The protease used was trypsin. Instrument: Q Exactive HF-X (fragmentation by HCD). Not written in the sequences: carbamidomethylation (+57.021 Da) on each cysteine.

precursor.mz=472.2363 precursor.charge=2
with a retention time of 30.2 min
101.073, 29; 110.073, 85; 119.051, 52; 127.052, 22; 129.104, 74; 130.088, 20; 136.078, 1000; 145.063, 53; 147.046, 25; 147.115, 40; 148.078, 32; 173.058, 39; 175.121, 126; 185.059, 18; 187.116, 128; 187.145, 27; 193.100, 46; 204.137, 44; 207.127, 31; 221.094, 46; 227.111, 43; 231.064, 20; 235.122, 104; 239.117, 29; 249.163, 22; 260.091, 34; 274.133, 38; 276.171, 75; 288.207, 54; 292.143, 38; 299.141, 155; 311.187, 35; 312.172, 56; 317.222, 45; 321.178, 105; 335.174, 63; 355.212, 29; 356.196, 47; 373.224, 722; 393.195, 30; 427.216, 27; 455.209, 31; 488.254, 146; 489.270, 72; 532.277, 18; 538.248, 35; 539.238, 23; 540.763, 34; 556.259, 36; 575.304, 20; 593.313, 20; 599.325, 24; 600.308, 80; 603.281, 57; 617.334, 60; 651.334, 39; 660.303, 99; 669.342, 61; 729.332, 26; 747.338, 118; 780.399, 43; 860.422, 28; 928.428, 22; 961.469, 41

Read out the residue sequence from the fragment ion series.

The precursor is at m/z 472.2363, its charge is 2+, and its neutral mass is 942.458 Da.

y ions in order from the C-terminus, measured from water plus a proton (19.018):
y1 147.115: +128.097 = K
y2 204.137: +57.022 = G
y3 317.222: +113.085 = L/I
y5 489.270: +172.048 = possibly D + G
y6 617.334: +128.064 = Q
y7 780.399: +163.065 = Y
Subtracting the last y ion from MH+: 163.07 = Y

Combined: YYQ[172.048]LGK. These steps give only the mass of each gap. Read L as L or I.

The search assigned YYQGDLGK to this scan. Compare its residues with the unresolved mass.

172.048 Da is GD, whose residues add up to 172.048.
The whole peptide comes to 942.445 Da, against 942.458 measured.

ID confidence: 99%
Ion assignments:
| m/z | ion |
|---|---|
| 147.115 | y1 |
| 204.137 | y2 |
| 317.222 | y3 |
| 489.270 | y5 |
| 617.334 | y6 |
| 780.399 | y7 |
| 129.104 | y1-H2O |
| 130.088 | y1-NH3 |
| 599.325 | y6-H2O |
| 600.308 | y6-NH3 |
| 299.141 | a2 |
| 101.073 | imm. Q |
| 136.078 | imm. Y |
Apparently also in the isolation window: YGPHTLSGDDPTR [z=3] - y1 175.121, b2 221.094, y2 276.171, y3 373.224, b4 455.209, y4 488.254, b5 556.259, y5 603.281, y6 660.303, b6 669.342, y7 747.338, y8 860.422, b9 928.428, y9 961.469